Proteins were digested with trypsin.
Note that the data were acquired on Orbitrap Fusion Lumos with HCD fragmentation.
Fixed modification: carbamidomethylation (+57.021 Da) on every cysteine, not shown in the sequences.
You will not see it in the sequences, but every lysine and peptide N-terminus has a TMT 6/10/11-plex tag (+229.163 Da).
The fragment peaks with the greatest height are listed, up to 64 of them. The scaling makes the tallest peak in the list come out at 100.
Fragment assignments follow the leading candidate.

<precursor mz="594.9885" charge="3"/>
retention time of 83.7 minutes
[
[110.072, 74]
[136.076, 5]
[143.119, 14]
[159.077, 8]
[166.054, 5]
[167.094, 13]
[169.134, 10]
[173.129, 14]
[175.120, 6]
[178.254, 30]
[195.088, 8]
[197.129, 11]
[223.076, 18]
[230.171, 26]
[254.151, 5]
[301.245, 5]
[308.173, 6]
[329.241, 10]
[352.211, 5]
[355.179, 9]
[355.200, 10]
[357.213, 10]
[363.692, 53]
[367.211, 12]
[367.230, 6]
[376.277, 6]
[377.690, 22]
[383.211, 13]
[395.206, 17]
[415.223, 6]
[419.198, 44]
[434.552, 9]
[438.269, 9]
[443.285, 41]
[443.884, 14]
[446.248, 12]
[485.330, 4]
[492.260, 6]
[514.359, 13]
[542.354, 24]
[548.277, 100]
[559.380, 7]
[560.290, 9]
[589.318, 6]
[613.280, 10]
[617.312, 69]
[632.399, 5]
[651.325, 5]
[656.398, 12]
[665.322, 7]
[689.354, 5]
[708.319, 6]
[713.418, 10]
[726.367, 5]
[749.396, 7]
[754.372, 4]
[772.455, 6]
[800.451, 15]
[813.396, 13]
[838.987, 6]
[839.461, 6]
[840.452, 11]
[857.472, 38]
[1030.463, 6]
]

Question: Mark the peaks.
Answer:
mz,ion
110.072,Imm-H
419.198,y4
443.285,b2
857.472,b7
230.171,cleaved tag
542.354,b3
223.076,y2
395.206,internal SLGH
800.451,b6
514.359,a3
813.396,y8
656.398,b4
840.452,b7-NH3
329.241,b1
713.418,b5
613.280,y6
355.200,y4-CH4SO
159.077,y2-CH4SO
749.396,y8-CH4SO
839.461,b7-H2O
492.260,y10++
308.173,internal LGH
772.455,a6
301.245,a1
254.151,internal PVG
166.054,y1
726.367,y7

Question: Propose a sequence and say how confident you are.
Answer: VNVNGSGISLGHPVGM(ox)
Conf.: high, 99%

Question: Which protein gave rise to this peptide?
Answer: Acetyl-CoA acetyltransferase (Dhaf_3545, B8FQA2), residues 337 to 352.

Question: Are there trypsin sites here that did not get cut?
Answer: Missed sites: 0.

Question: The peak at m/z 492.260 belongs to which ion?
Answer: mz=492.260; ion=y10++; description=the last 10 residues (GISLGHPVGM), charge 2+

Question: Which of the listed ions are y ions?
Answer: y1, y2, y4, y6, y7, y8 and y10.